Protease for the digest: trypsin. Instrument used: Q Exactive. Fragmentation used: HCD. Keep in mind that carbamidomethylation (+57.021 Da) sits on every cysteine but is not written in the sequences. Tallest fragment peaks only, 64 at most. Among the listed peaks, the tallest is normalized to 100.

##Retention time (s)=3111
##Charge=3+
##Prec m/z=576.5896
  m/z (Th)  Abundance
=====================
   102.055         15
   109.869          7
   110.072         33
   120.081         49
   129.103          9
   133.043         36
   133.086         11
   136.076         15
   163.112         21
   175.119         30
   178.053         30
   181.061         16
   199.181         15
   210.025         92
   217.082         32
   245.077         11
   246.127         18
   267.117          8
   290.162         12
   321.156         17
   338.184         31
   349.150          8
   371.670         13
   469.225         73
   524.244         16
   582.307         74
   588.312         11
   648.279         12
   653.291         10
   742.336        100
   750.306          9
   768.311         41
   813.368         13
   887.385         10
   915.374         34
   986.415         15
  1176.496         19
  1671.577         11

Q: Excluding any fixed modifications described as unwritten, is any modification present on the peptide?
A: No modifications to list.

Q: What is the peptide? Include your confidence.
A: DEGLHTDFACLMYR
ID confidence: 0.99

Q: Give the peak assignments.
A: 742.336: y5 | 582.307: y4 | 469.225: y3 | 120.081: imm(F) | 768.311: b7 | 133.043: imm(C(cam)) | 915.374: b8 | 110.072: imm(H) | 217.082: a2 | 338.184: y2 | 175.119: y1 | 1176.496: y9 | 321.156: y2-NH3 | 102.055: imm(E) | 136.076: imm(Y) | 986.415: b9 | 371.670: y5++ | 813.368: y6 | 648.279: y10-H2O++ | 245.077: b2 | 653.291: b6 | 887.385: a8 | 750.306: b7-H2O

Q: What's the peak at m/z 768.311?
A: The signal at m/z 768.311 is annotated b7: the first 7 residues (DEGLHTD), charge 1+.

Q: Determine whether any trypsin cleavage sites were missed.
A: There are none.

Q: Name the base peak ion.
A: The ion y5 accounts for m/z 742.336: the last 5 residues (CLMYR), charge 1+.